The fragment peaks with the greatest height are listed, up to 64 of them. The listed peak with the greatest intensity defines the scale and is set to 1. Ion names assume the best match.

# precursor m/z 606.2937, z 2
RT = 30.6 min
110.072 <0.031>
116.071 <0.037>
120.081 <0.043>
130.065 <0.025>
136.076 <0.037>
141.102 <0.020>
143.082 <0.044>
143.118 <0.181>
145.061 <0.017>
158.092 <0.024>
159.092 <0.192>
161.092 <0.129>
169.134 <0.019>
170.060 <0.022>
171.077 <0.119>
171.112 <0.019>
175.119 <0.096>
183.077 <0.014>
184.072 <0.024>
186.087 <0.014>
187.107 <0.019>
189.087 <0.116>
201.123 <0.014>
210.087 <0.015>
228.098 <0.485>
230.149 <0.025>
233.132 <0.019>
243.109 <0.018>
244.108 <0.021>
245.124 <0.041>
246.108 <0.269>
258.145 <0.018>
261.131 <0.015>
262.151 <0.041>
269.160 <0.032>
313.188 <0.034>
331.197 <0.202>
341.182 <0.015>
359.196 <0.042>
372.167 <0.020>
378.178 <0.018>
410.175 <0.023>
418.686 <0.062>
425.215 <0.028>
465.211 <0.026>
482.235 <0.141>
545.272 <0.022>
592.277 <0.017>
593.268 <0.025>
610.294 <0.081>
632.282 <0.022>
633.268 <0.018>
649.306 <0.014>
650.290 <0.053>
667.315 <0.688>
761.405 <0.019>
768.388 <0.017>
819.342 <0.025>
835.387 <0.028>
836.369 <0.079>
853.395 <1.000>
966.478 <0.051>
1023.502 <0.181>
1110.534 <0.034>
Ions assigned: y(1)+ = 175.119 | y(2)+ = 262.151 | y(3)+ = 425.215 | y(4)+ = 482.235 | y(5)+ = 610.294 | y(6)+ = 667.315 | y(7)+ = 853.395 | y(8)+ = 966.478 | y(9)+ = 1023.502 | y(10)+ = 1110.534 | b(2)+ = 189.087 | b(3)+ = 246.108 | b(4)+ = 359.196 | b(5)+ = 545.272 | y(1)-NH3+ = 158.092 | y(2)-NH3+ = 245.124 | y(4)-NH3+ = 465.211 | y(5)-NH3+ = 593.268 | y(6)-H2O+ = 649.306 | y(6)-NH3+ = 650.290 | y(7)-H2O+ = 835.387 | y(7)-NH3+ = 836.369 | y(7)-NH3++ = 418.686 | b(2)-H2O+ = 171.077 | b(3)-H2O+ = 228.098 | b(4)-H2O+ = 341.182 | a(2)+ = 161.092 | a(4)+ = 331.197 | int. GI-CO = 143.118 | int. SG = 145.061 | int. GI = 171.112 | int. GQ = 186.087 | int. GQG = 243.109 | int. WG = 244.108 | int. SGI = 258.145 | int. WGQ = 372.167 | immonium Y = 136.076 | immonium W = 159.092
Peptide call: TSGIWGQGYSR (confidence 0.99)
Chemical formula: C53H78N16O17 | Theoretical neutral mass: 1210.5731 Da | Matched intensity: 88% | Residues whose order the peaks leave open: none

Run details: Sample conditions: run type: standard. The technique used to fragment the peptides was HCD. Origin: chemical peptide synthesis.